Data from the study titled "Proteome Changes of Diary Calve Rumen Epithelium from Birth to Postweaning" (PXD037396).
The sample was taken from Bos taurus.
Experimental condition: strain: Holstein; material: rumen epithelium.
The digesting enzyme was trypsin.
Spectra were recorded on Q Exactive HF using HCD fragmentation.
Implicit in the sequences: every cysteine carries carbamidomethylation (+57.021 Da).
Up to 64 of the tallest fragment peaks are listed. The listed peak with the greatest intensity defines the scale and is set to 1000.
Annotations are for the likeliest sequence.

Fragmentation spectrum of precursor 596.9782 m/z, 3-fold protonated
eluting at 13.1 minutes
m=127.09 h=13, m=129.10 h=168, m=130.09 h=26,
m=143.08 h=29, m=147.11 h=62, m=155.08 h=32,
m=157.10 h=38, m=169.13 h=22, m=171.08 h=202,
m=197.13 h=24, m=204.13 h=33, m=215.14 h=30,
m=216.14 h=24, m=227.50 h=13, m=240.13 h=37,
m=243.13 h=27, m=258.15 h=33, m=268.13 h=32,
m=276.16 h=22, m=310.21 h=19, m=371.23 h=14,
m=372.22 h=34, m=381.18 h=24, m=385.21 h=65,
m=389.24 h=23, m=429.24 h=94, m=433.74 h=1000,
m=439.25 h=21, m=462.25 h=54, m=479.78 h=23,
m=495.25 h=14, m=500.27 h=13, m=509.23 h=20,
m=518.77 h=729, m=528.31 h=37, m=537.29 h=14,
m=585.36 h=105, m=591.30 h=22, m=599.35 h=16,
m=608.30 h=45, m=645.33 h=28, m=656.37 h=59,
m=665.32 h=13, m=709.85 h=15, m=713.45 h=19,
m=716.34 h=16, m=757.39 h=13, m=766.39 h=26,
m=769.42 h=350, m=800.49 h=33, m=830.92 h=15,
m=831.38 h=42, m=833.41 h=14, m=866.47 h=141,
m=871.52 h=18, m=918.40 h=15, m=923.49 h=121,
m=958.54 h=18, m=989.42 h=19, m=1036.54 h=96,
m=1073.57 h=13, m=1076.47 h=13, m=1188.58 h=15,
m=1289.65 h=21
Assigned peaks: 147.11 is y1+ +K; 276.16 is y2+ +E; 389.24 is y3+ +L; 585.36 is y5+ +PV; 713.45 is y6+ +K; 800.49 is y7+ +S; 871.52 is y8+ +A; 958.54 is y9+ +S; 479.78 is y9++; 1073.57 is y10+ +D; 537.29 is y10++; 1289.65 is y12+ +TD; 645.33 is y12++; 709.85 is y13++ +E; 766.39 is y14++ +L; 830.92 is y15++ +E; 258.15 is b2+ +KE; 371.23 is b3+ +L; 500.27 is b4+ +E; 716.34 is b6+ +TD; 831.38 is b7+ +D; 918.40 is b8+ +S; 1076.47 is b10+ +AS; 757.39 is b14++; 129.10 is y1-H2O+; 130.09 is y1-NH3+; 240.13 is b2-H2O+; 591.30 is prec-NH3+++
Proposed sequence: KELETDDSASKPVLEK
Confidence in the match: very high, 99%
Calculated monoisotopic mass: 1787.9153 Da
Precursor error: -1.4 ppm
Explained intensity: 20%
Backbone bonds with an ion: 13 of 15
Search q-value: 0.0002
Neutral mass: 1787.913 Da
Order taken from the database: T5-D6, P12-V13